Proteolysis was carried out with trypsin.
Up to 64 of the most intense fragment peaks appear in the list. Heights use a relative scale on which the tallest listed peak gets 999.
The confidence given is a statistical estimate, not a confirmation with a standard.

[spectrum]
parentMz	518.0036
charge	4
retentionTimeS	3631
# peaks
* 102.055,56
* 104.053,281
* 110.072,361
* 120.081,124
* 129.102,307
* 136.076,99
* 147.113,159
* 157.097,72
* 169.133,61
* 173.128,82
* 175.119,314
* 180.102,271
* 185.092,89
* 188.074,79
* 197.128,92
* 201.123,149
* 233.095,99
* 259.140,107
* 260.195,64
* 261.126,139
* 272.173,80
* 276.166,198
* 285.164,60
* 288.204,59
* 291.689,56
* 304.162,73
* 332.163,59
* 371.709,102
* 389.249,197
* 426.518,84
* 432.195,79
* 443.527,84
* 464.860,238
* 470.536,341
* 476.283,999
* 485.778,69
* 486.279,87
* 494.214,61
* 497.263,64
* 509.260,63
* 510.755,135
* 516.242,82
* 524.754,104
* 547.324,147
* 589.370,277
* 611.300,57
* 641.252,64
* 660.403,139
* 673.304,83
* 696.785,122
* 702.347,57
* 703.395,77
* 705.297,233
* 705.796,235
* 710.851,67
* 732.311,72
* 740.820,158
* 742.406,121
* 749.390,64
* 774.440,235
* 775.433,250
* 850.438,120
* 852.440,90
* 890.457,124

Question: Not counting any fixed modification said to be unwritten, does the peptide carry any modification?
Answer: Yes; oxidation on M3.

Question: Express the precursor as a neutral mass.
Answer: That works out to 2067.985 Da: (m/z − 1.00728) × 4.

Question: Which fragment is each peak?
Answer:
  175.12 y1
  276.17 y2
  389.25 y3
  476.28 y4
  589.37 y5
  660.40 y6
  775.43 y7
  890.46 y8
  524.75 b9(2+)
  432.20 b11(3+)
  705.30 b12(2+)
  470.54 b12(3+)
  740.82 b13(2+)
  494.21 b13(3+)
  259.14 y2-NH3
  516.24 b9-NH3(2+)
  696.79 b12-NH3(2+)
  732.31 b13-NH3(2+)
  173.13 int LS-CO
  201.12 int LS
  261.13 int M(ox)L
  332.16 int AM(ox)L
  102.06 Imm-E
  104.05 Imm-M
  110.07 Imm-H
  705.80 b12(2+) isotope

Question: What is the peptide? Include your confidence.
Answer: KAM(ox)LHQEGHMDDALSLTR, probable, 85%; alternatively KAMLHQEGHM(ox)DDALSLTR, unlikely, 10%
Too few site-determining ions to place the modification firmly.

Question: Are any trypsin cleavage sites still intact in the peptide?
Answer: Uncut after K1; total 1.